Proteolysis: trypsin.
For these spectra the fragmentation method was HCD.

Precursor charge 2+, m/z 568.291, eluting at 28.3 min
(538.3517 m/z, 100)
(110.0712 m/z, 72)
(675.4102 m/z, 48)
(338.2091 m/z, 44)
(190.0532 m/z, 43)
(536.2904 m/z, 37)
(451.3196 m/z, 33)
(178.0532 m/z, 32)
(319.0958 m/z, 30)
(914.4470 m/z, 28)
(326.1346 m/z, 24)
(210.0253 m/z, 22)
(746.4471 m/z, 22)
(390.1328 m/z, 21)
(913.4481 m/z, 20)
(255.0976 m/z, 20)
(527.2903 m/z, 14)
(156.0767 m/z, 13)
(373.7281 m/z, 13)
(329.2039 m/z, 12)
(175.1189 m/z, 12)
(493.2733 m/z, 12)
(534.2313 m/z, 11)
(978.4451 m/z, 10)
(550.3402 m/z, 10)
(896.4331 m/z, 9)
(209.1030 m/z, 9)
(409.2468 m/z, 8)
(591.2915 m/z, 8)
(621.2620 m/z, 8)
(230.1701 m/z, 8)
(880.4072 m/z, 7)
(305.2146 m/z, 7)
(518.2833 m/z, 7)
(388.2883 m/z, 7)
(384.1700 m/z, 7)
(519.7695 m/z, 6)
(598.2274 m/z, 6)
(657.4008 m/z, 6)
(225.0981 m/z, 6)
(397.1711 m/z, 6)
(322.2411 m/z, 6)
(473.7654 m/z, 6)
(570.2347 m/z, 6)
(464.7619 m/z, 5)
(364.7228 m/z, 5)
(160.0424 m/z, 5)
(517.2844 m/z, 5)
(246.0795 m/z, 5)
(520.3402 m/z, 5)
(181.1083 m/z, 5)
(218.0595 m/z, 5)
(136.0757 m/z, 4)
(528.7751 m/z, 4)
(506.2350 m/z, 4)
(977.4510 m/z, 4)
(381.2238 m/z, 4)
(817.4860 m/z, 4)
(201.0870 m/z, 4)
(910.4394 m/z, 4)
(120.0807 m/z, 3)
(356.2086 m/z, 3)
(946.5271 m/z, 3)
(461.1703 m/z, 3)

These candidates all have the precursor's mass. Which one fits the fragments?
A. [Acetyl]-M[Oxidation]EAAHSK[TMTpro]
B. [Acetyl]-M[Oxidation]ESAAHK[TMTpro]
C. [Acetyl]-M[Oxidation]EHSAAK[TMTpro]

Option A, [Acetyl]-M[Oxidation]EAAHSK[TMTpro].

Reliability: very strong, 99%
Peak identities: 110.0712 [imm. H] | 181.1083 [int. AH-CO] | 190.0532 [b1] | 201.0870 [int. EA] | 209.1030 [int. AH] | 225.0981 [int. HS] | 255.0976 [b2-CH4SO] | 305.2146 [whole tag] | 319.0958 [b2] | 326.1346 [b3-CH4SO] | 364.7228 [y4-H2O++] | 373.7281 [y4++] | 390.1328 [b3] | 397.1711 [b4-CH4SO] | 409.2468 [y5++] | 451.3196 [y1] | 461.1703 [b4] | 464.7619 [y6-H2O++] | 473.7654 [y6++] | 520.3402 [y2-H2O] | 534.2313 [b5-CH4SO] | 536.2904 [prec-CH4SO++] | 538.3517 [y2] | 570.2347 [a5] | 598.2274 [b5] | 621.2620 [b6-CH4SO] | 657.4008 [y3-H2O] | 675.4102 [y3] | 746.4471 [y4] | 817.4860 [y5] | 946.5271 [y6]